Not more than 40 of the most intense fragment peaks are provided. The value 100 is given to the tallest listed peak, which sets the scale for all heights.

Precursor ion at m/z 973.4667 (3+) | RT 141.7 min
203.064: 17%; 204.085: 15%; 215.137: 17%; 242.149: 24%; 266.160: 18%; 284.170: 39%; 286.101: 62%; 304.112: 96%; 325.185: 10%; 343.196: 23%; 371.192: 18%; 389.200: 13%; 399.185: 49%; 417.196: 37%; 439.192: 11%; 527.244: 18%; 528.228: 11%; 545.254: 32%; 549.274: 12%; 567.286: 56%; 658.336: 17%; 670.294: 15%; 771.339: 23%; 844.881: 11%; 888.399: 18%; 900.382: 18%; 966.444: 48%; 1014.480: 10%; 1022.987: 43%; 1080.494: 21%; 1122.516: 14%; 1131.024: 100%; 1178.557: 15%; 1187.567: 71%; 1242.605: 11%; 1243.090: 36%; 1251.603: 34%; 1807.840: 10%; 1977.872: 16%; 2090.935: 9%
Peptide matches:
1) SDTLQITDLGVSGAREEFVETCPGEHK 99%
Modifications: none | Chemical formula: C123H196N34O46S | Theoretical neutral mass: 2917.3764 Da
Peak identities: y21 2+ (1131.024) | b3 (304.112) | y22 2+ (1187.567) | b3-H2O (286.101) | y5 (567.286) | b4-H2O (399.185) | y18 2+ (966.444) | y19 2+ (1022.987) | y2 (284.170) | b4 (417.196) | y23-NH3 2+ (1243.090) | y23 2+ (1251.603) | b5 (545.254) | int. LQ (242.149) | int. TLQ (343.196) | y7 (771.339) | y20 2+ (1080.494) | y16 2+ (888.399) | y8 (900.382) | y2-H2O (266.160) | b5-H2O (527.244) | b2 (203.064) | int. TL (215.137) | b6 (658.336) | y6 (670.294) | y22-H2O 2+ (1178.557) | y21-NH3 2+ (1122.516) | a4 (389.200) | y5-H2O (549.274) | b5-NH3 (528.228) | y15 2+ (844.881) | int. TLQ-H2O (325.185) | y19-NH3 2+ (1014.480)

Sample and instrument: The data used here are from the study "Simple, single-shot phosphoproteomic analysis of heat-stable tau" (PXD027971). Species listed for the study: Macaca mulatta and Rattus norvegicus. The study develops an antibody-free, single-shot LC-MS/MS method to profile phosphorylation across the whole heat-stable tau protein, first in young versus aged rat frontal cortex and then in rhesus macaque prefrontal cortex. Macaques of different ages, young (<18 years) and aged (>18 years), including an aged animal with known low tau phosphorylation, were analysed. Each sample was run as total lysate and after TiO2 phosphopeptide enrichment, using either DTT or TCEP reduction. The protease here was trypsin. The spectra were recorded on Q Exactive.